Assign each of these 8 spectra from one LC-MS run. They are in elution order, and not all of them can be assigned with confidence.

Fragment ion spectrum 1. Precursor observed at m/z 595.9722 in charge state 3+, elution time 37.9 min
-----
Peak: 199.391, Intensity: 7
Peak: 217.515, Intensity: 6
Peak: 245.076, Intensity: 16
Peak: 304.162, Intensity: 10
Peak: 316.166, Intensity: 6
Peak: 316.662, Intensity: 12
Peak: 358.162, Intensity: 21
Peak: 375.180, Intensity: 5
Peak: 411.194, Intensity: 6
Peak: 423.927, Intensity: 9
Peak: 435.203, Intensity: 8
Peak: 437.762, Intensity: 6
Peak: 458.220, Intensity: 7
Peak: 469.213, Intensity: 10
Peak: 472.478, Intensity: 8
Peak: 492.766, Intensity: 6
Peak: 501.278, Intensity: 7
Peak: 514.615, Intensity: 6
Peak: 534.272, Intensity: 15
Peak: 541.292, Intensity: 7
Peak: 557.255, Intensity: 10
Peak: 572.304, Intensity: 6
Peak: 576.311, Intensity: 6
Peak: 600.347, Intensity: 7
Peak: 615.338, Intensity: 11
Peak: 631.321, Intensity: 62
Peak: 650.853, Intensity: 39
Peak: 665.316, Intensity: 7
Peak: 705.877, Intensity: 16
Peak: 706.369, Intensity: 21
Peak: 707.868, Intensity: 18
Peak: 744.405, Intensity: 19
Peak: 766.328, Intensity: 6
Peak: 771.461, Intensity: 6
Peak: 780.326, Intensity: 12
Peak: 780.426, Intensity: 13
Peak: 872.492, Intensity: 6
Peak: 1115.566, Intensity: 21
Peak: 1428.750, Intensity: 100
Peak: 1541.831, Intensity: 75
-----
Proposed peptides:
1) DEIQALDEKLPVMER | 99%
Chemical formula: C76H128N20O27S; Matched intensity: 71%; Cleavages seen: 11 of 14; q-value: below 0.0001; Residues whose order the peaks leave open: D1-E2, L6-D7, E14-R15
Fragment annotation:
b2+	245.076
y2+	304.162
y5++	316.166
b3+	358.162
y3+	435.203
y8-NH3++	492.766
y8++	501.278
y13+++	514.615
y4+	534.272
b5+	557.255
y10++	615.338
y5+	631.321
y11++	650.853
y12-H2O++	705.877
y12-NH3++	706.369
y6+	744.405
y7+	872.492
y12+	1428.750
y13+	1541.831

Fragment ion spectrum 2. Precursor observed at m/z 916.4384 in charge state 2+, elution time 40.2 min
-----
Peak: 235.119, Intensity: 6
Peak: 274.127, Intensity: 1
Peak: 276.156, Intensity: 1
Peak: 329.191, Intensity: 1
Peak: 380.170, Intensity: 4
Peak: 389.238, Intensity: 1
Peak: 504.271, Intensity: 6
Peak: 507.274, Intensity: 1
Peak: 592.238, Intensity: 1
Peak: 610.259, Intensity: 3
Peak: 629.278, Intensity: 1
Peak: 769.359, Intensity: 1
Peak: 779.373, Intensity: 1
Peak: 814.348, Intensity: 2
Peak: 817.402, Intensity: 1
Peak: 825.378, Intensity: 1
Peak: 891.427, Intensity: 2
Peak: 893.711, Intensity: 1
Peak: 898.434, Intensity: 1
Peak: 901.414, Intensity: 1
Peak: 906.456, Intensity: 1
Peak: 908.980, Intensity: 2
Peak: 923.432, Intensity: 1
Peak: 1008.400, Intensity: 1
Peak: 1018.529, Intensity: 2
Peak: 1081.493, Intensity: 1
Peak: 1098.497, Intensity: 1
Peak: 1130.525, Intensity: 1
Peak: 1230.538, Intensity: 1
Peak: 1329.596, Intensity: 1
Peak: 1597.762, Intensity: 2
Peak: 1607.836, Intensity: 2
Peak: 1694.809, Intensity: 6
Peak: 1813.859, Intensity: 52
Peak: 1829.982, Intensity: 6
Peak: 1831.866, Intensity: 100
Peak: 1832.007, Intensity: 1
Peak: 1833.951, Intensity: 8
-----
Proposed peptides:
1) HPYTEWLGNMVDLEK | 99%
Chemical formula: C83H122N20O25S; Matched intensity: 59%; Cleavages seen: 7 of 14; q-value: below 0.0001; Residues whose order the peaks leave open: Y3-W6, L7-N9, M10-V11, E14-K15
Fragment annotation:
b2+	235.119
y2+	276.156
b3-H2O+	380.170
y3+	389.238
y4+	504.271
b5-H2O+	610.259
b6+	814.348
y9+	1018.529
b9-NH3+	1081.493
b9+	1098.497
y13+	1597.762
y14+	1694.809
p+	1831.866

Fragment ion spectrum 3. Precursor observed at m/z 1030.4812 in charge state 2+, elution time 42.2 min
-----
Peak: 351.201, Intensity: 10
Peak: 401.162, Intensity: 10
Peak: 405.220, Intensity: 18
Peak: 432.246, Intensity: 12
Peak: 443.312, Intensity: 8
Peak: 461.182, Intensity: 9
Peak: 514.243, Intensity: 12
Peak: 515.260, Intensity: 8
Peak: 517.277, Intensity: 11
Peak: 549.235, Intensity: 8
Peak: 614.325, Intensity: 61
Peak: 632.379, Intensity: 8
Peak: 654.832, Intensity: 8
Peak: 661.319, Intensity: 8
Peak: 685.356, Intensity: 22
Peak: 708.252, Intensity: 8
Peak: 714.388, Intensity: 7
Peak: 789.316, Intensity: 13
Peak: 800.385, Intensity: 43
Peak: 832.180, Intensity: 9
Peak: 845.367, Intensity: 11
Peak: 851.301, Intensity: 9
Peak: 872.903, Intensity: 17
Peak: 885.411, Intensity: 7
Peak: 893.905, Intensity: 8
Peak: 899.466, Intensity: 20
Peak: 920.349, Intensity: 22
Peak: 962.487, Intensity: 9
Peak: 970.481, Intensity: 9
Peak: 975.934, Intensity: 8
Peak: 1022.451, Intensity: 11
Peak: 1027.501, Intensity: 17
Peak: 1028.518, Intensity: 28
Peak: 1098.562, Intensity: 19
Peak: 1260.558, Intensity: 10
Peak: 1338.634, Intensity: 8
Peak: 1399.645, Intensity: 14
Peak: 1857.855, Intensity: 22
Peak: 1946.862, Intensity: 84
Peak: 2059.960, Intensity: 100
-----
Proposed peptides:
1) IYQDMADNFTDNPLAGFK | 90%
Chemical formula: C92H134N22O30S; Matched intensity: 20%; Cleavages seen: 6 of 17; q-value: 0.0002; Residues whose order the peaks leave open: Y2-Q3, D4-A6, D7-F9, T10-N12, P13-A15, G16-K18
Fragment annotation:
y3+	351.201
b3+	405.220
y6+	632.379
y12-NH3++	661.319
y9+	962.487
y12+	1338.634
y17+	1946.862

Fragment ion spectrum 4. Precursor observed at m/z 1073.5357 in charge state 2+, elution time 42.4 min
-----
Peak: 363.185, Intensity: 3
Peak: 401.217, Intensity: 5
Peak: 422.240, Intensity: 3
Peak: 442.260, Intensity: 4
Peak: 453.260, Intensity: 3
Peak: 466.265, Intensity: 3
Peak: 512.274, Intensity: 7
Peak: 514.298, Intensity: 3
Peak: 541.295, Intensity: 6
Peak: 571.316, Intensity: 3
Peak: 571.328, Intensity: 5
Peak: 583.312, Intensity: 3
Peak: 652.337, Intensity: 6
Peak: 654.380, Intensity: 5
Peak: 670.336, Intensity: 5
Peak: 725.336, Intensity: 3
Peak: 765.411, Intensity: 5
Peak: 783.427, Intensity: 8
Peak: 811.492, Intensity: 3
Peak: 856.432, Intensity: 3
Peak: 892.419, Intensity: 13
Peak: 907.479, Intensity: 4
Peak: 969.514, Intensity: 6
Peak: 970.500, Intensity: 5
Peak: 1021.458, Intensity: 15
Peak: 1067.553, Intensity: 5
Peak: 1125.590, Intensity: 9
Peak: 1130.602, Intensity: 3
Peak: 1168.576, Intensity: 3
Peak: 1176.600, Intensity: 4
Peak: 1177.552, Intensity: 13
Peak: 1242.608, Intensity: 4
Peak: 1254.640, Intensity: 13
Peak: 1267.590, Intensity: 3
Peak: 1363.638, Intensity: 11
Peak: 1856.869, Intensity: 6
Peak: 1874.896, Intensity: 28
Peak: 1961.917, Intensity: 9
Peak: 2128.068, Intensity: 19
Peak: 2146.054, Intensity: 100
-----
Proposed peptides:
1) ALSPATEIWGVEPAGFDETR | 90%
Chemical formula: C96H144N24O32; Matched intensity: 73%; Cleavages seen: 8 of 19; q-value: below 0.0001; Residues whose order the peaks leave open: A1-L2, P4-T6, G10-V11, P13-R20
Fragment annotation:
b5-H2O+	422.240
internal-PATEI	512.274
b6+	541.295
b7-H2O+	652.337
b7+	670.336
b8-H2O+	765.411
b8+	783.427
y8+	892.419
b9+	969.514
y9+	1021.458
b11+	1125.590
y11+	1177.552
b12+	1254.640
y12+	1363.638
y17-H2O+	1856.869
y17+	1874.896
y18+	1961.917
p+	2146.054

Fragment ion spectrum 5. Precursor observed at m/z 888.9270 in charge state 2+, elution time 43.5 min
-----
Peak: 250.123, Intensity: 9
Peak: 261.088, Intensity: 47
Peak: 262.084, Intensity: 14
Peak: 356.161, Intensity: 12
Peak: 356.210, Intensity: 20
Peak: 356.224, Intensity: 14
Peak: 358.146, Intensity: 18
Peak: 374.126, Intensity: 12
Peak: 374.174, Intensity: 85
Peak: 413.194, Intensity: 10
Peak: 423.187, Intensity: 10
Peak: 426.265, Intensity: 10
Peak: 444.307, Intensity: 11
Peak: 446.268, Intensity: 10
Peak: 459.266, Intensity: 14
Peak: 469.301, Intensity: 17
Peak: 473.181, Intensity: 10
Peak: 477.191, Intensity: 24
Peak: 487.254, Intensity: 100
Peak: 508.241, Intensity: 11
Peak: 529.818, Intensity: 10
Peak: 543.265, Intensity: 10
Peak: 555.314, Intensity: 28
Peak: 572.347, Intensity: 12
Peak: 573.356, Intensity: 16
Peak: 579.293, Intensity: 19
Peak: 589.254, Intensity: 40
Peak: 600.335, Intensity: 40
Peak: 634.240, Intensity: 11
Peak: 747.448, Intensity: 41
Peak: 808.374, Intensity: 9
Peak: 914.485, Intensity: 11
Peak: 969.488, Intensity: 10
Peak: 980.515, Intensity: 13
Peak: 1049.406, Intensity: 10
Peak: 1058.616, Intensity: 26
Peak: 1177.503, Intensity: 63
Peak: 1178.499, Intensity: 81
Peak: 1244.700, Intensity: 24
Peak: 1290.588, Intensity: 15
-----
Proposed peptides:
1) EMILLPPEC[+57.0215]DFGPMK | 90%
Chemical formula: C79H125N17O23S3; Matched intensity: 54%; Cleavages seen: 5 of 14; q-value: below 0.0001; Residues whose order the peaks leave open: E1-M2, P6-D10, F11-K15
Fragment annotation:
b2+	261.088
b3-H2O+	356.161
b3+	374.174
b4+	487.254
a5+	572.347
y5+	579.293
y10++	589.254
b5+	600.335
y10+	1177.503
y10+ isotope	1178.499
y11+	1290.588

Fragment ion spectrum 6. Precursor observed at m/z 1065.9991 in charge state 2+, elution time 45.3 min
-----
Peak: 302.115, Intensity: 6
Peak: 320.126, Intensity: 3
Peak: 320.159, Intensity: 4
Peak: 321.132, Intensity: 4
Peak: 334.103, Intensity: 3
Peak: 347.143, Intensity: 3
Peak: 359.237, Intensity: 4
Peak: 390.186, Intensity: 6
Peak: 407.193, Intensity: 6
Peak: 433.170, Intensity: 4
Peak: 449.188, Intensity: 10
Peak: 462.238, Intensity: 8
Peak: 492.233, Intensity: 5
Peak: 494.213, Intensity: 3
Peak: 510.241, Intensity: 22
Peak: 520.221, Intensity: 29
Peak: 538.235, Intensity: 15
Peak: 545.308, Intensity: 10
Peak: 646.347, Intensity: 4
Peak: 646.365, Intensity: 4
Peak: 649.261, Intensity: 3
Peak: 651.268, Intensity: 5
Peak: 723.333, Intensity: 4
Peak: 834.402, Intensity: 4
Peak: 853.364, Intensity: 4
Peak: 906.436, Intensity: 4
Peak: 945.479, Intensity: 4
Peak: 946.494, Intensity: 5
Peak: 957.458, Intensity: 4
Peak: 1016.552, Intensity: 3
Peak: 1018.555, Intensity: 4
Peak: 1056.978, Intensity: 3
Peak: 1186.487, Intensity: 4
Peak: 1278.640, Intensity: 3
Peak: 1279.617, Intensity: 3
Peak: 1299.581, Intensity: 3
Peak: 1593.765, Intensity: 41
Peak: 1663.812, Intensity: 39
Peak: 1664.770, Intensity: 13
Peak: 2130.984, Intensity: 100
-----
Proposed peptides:
1) SMTFAPSMDFALGETADAIR | 99%
Chemical formula: C92H143N23O31S2; Matched intensity: 70%; Cleavages seen: 10 of 19; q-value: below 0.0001; Residues whose order the peaks leave open: S1-T3, P6-M8, D9-F10, G13-E14, A16-D17, A18-R20
Fragment annotation:
b3-H2O+	302.115
b3+	320.126
internal-TFA	320.159
y3+	359.237
b4-H2O+	449.188
a5+	510.241
b5-H2O+	520.221
b5+	538.235
y5+	545.308
y6+	646.347
b8+	853.364
y17++	906.436
y10+	1016.552
p-H2O++	1056.978
b11+	1186.487
y12+	1278.640
b12+	1299.581
y15+	1593.765
y16+	1664.770
p+	2130.984

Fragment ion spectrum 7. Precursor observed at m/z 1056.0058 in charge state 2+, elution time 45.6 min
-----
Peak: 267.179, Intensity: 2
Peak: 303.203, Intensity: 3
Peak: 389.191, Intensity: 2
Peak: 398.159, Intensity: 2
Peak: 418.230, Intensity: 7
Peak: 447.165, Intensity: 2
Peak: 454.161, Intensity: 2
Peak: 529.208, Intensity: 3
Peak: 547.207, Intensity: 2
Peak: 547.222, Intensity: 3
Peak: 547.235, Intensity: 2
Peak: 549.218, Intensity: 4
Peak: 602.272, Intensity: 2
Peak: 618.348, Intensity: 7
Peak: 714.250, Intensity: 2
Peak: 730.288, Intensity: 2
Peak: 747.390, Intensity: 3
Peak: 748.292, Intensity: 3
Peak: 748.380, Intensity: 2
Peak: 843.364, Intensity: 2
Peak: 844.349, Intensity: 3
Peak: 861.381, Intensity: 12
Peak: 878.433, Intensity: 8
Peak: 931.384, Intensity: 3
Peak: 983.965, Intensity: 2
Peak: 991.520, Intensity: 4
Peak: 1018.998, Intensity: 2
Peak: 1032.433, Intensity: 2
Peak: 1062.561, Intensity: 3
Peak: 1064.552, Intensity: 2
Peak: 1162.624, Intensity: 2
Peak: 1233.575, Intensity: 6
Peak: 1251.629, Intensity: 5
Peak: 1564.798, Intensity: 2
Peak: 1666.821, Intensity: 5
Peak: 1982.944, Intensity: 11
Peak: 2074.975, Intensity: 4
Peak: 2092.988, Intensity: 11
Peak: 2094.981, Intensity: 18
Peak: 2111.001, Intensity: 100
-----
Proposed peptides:
1) GAMGETSNLSTAIMESLDGVK | 99%
Chemical formula: C86H147N23O34S2; Matched intensity: 73%; Cleavages seen: 11 of 20; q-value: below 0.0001; Residues whose order the peaks leave open: G1-A2, M3-T6, S7-N8, S10-T11, S16-L17, G19-K21
Fragment annotation:
y3+	303.203
y4+	418.230
b6-H2O+	529.208
b6+	547.222
y6+	618.348
b8-H2O+	730.288
y7+	747.390
b8+	748.292
b9-H2O+	843.364
b9-NH3+	844.349
b9+	861.381
y8+	878.433
b10-NH3+	931.384
y9+	991.520
y20-NH3++	1018.998
b11-NH3+	1032.433
y10+	1062.561
b13+	1233.575
y15+	1564.798
y19+	1982.944
p+	2111.001

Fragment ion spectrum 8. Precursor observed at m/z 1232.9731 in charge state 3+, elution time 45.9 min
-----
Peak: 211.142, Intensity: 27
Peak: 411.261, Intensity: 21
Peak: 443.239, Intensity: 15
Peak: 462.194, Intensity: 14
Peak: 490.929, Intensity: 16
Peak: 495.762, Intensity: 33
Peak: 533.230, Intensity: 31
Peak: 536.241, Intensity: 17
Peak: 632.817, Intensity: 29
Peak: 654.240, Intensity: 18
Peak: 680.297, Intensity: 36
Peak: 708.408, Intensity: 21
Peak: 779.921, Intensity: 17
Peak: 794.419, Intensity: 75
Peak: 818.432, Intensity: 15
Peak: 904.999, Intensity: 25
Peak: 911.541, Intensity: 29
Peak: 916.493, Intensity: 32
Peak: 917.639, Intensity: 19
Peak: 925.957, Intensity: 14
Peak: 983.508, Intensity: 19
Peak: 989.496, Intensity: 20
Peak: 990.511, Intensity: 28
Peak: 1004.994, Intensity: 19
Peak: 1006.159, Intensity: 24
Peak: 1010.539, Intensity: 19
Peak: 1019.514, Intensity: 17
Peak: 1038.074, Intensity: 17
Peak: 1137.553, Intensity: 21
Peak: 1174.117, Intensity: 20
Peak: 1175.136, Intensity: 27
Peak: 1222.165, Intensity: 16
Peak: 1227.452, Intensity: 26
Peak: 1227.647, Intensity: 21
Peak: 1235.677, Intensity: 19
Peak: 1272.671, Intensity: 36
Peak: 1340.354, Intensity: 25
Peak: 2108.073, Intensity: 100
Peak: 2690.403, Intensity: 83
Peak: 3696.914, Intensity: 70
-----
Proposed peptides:
1) DKPYAFAAAGTAVPLTVSEFAPAALTFPVIFAGDDR | 60%
Fragment annotation:
internal-VPLT	411.261
y4+	462.194
y5+	533.230
y6+	680.297
y9+	989.496
b24++	1174.117
b26-NH3++	1272.671
b21+	2108.073
b27-H2O+	2690.403

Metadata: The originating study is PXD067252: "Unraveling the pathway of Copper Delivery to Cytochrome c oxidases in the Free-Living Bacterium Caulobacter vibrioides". Taxon: Caulobacter vibrioides NA1000. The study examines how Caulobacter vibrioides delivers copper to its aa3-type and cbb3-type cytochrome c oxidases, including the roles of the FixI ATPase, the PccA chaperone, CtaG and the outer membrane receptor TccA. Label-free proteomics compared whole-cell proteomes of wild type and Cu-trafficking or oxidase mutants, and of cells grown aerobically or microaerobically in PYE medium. Experimental condition: strain: NA1000; material: whole cells. Enzymatic digestion was performed using trypsin. Source instrument: timsTOF Pro.